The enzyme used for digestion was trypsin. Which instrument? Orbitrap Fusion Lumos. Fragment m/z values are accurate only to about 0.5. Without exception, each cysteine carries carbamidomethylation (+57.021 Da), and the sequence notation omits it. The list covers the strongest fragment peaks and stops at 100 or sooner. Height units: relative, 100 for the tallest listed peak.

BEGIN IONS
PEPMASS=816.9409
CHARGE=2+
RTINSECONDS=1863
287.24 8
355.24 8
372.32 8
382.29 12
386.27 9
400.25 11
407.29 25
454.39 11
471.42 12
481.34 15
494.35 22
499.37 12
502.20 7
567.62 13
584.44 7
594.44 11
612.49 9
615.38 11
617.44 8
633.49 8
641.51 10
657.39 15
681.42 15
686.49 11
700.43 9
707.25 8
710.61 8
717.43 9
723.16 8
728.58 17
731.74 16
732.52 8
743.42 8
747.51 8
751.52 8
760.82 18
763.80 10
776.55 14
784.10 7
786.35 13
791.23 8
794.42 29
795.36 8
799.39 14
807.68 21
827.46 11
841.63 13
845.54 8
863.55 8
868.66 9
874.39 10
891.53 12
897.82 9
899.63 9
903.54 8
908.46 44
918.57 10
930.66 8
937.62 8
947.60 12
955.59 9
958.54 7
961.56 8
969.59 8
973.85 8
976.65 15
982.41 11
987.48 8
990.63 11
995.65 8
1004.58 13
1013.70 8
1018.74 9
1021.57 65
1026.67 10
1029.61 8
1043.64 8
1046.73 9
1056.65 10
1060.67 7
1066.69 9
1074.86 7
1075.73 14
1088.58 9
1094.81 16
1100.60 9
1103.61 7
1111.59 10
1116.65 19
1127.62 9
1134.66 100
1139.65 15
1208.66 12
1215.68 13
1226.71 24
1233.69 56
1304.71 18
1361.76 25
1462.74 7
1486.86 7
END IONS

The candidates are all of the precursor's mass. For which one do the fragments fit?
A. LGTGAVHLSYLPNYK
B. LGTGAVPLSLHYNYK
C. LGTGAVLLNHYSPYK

LGTGAVLLNHYSPYK, option C. b and y ions that find a matching peak: 14 for A, 15 for B and 25 for C.

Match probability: 0.99
Ion assignments: 372.32 a5; 382.29 b5-H2O; 400.25 b5; 407.29 y3; 471.42 a6; 481.34 b6-H2O; 494.35 y4; 499.37 b6; 584.44 a7; 594.44 b7-H2O; 612.49 b7; 617.44 y10²⁺; 657.39 y5; 681.42 y12²⁺; 794.42 y6; 795.36 y6 13C; 908.46 y7; 958.54 b10-H2O; 976.65 b10; 1004.58 y8-NH3; 1021.57 y8; 1116.65 y9-H2O; 1134.66 y9; 1139.65 b11; 1208.66 b12-H2O; 1215.68 y10-H2O; 1226.71 b12; 1233.69 y10; 1304.71 y11; 1361.76 y12; 1462.74 y13; 1486.86 b14